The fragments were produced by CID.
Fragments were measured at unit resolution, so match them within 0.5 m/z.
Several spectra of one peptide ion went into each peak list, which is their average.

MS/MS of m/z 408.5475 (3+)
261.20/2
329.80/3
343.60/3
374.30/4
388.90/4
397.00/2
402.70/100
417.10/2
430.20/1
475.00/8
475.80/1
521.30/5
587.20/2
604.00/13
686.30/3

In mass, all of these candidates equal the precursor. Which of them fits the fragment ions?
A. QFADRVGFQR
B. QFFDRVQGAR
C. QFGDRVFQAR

Option C.

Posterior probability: 0.99
Peak identities:
  374.30 y3
  388.90 y6++
  402.70 parent-H2O+++
  475.00 y8++
  521.30 y4
  604.00 b5
  686.30 b6-NH3